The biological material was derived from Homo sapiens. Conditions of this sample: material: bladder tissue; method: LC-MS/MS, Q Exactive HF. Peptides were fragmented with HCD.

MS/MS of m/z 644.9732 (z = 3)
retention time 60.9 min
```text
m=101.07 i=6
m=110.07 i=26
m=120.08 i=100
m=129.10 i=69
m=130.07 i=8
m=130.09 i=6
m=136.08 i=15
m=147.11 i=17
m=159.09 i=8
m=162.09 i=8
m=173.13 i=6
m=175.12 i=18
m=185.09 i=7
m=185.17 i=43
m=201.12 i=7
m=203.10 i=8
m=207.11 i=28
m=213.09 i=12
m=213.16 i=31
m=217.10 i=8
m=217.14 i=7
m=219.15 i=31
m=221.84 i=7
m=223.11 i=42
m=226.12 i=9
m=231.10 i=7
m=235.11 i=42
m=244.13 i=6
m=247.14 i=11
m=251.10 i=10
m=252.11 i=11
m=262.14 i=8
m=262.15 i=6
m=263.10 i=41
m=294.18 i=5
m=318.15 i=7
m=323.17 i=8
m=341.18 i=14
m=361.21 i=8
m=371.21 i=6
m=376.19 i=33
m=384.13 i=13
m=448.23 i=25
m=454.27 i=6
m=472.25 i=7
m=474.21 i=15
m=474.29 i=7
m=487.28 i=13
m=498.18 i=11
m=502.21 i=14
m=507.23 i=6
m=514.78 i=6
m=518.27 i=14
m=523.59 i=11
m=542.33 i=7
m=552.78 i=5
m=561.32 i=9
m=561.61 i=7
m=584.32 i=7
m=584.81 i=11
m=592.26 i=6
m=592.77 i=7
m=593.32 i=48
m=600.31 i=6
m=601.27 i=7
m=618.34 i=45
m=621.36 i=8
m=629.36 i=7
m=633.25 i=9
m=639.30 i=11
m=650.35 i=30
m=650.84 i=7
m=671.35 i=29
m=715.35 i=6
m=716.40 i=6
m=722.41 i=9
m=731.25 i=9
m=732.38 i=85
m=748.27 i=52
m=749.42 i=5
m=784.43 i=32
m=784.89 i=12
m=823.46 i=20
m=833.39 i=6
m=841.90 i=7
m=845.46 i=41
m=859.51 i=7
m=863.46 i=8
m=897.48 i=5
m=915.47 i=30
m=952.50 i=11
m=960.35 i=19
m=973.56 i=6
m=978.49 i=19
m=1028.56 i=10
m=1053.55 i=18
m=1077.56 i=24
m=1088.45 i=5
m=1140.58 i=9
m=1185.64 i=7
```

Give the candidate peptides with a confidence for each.
1) SYNHMDPDKLNGLWSR (confidence 0.99)

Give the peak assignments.
  110.07 immonium H
  136.08 immonium Y
  159.09 immonium W
  175.12 y1
  223.11 a2
  251.10 b2
  262.15 y2
  341.18 internal PDK
  384.13 internal HMD
  448.23 y3
  454.27 internal PDKL
  474.21 a4
  487.28 y8(2+)
  498.18 internal NHMD
  502.21 b4
  523.59 y13(3+)
  561.32 y4
  561.61 y14(3+)
  584.32 y10-18(2+)
  584.81 y10-17(2+)
  592.26 b10-18(2+)
  592.77 b10-18(2+) isotope
  593.32 y10(2+)
  601.27 b10(2+)
  618.34 y5
  633.25 b5
  639.30 prec-17(3+)
  650.84 y11(2+)
  715.35 y6-17
  731.25 b6-17
  732.38 y6
  748.27 b6
  784.89 y13(2+)
  833.39 y14-17(2+)
  841.90 y14(2+)
  845.46 y7
  960.35 b8
  973.56 y8
  1088.45 b9
  1185.64 y10
Likely interfering peptide: FSTETTFLVDK [z=2] - y1 147.11, b2 235.11, y2 262.14, y3 361.21, y4 474.29, y5 621.36, y6 722.41, y7 823.46, y8 952.50, y9 1053.55, y10 1140.58